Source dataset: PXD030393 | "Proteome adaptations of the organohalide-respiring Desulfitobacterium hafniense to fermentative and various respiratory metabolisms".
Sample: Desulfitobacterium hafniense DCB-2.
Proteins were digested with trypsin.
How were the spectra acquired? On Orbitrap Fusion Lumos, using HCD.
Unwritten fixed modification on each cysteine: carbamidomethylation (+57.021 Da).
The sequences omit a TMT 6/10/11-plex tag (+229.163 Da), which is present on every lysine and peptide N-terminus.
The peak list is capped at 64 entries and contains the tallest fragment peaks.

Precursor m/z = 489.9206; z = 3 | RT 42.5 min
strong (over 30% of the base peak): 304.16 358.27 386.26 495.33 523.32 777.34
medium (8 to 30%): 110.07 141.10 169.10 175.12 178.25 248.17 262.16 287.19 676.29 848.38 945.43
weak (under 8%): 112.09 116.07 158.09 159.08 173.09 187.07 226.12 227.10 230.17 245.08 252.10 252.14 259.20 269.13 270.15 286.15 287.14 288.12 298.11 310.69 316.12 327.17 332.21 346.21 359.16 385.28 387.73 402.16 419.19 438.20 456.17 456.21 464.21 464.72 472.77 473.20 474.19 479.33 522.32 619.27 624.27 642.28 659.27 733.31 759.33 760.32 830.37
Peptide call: GVHPATGEADER (more likely than not, 75%)
Measured neutral mass: 1466.740 Da
Ions assigned: 175.12 (y(1)) | 304.16 (y(2)) | 419.19 (y(3)) | 619.27 (y(5)) | 676.29 (y(6)) | 777.34 (y(7)) | 848.38 (y(8)) | 945.43 (y(9)) | 287.19 (b(1)) | 386.26 (b(2)) | 523.32 (b(3)) | 262.16 (b(3)^2+) | 310.69 (b(4)^2+) | 346.21 (b(5)^2+) | 158.09 (y(1)-NH3) | 286.15 (y(2)-H2O) | 287.14 (y(2)-NH3) | 402.16 (y(3)-NH3) | 473.20 (y(4)-NH3) | 659.27 (y(6)-NH3) | 759.33 (y(7)-H2O) | 760.32 (y(7)-NH3) | 830.37 (y(8)-H2O) | 464.21 (y(9)-H2O^2+) | 387.73 (b(6)-H2O^2+) | 259.20 (a(1)) | 358.27 (a(2)) | 495.33 (a(3)) | 141.10 (internal PA-CO) | 159.08 (internal TG) | 169.10 (internal PA) | 173.09 (internal AT) | 187.07 (internal GE) | 245.08 (internal DE) | 252.14 (internal PAT-H2O) | 270.15 (internal PAT) | 288.12 (internal TGE) | 298.11 (internal EAD-H2O) | 316.12 (internal EAD) | 327.17 (internal PATG) | 359.16 (internal ATGE) | 456.21 (internal PATGE) | 110.07 (H immonium) | 112.09 (R-NH3 immonium) | 230.17 (whole tag) | 464.72 (y(9)-H2O^2+ isotope)